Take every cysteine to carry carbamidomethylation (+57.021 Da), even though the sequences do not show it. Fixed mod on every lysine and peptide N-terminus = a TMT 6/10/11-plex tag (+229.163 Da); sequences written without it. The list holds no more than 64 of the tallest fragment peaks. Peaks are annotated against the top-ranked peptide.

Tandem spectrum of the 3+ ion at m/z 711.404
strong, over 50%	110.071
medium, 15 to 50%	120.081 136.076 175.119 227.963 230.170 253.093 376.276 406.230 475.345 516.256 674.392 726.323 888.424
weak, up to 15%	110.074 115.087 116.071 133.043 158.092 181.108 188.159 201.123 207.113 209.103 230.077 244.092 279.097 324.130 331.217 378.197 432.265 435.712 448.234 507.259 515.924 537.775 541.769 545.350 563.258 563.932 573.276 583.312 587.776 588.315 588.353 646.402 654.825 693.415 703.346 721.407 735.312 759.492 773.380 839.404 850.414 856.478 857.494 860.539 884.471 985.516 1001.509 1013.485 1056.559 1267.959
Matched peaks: 376.276 is y1 +K, 475.345 is y2 +V, 759.492 is y5 +GNL, 860.539 is y6 +T, 331.217 is b1 +T, 888.424 is b7, 1001.509 is b8 +L, 230.170 is tag ion
Plausible peptides:
- TPNSSGDLVTATGNLVK - 90%
Mods: only the fixed ones
Monoisotopic mass: 2131.1890 Da
Matched intensity: 23%
Cleavages seen: 7 of 16
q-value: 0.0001
Neutral mass: 2131.190 Da
Stretches of unproven order: P2-D7, V9-A11, G13-L15

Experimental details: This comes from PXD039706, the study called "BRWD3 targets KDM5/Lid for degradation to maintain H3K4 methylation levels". The sample under study is from Drosophila melanogaster. Conditions of this sample: material: embryos; time: 18-24 h after egg laying; extract: anti-HA immunoprecipitation; mixed conditions: BRWD3-HA IP and Oregon-R control IP, 3 replicates each. Cleavage enzyme: trypsin. The instrument was Orbitrap Fusion, and the fragmentation method was HCD.